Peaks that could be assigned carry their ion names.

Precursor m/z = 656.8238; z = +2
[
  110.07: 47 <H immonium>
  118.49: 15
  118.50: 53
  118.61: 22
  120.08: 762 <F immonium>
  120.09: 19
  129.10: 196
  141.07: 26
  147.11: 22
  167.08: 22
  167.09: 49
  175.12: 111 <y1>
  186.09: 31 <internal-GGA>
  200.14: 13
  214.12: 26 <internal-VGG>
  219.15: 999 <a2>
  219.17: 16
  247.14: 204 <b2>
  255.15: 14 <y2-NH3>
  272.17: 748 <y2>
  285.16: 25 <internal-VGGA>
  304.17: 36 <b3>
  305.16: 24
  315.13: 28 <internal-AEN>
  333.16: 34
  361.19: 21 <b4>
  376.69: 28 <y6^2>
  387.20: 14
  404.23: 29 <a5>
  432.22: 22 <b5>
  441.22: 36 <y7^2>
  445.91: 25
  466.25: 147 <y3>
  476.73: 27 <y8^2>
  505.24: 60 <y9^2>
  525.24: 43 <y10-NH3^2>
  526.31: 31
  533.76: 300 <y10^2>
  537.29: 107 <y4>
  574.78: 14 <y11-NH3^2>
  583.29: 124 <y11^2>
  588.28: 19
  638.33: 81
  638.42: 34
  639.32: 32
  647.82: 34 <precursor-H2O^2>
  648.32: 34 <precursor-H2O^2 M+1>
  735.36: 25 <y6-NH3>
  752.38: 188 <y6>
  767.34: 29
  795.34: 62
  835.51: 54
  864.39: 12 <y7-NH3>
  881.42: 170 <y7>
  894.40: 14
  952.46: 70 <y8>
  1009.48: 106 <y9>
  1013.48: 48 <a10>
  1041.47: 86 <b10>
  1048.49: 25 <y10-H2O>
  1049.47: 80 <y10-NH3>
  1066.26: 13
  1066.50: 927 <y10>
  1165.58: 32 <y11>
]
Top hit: FVGGAENTAH[Carbamidomethyl]PR 90%
PTMs: carbamidomethylation on H10; Molecular formula: C56H85N19O18; Calculated mass: 1311.6320 Da; Precursor mass error: +0.8 ppm; Explained intensity: 86%; Bonds covered: 10 of 11; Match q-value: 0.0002; Protein: Insulin-like growth factor-binding protein 5 (IGFBP5, P24593); Observed mass: 1311.633 Da; Residues whose order the peaks leave open: N7-T8

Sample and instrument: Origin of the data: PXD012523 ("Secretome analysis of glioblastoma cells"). Derived from Homo sapiens. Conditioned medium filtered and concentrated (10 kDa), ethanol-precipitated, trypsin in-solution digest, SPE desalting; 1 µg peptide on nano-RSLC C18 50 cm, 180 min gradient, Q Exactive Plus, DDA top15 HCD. The sample: strain: LN308 glioblastoma cell line; material: conditioned medium (secretome); medium: serum-free DMEM; extract: ethanol-precipitated proteins, tryptic digest. Proteins were subjected to digestion with trypsin. Peptide fragmentation: HCD.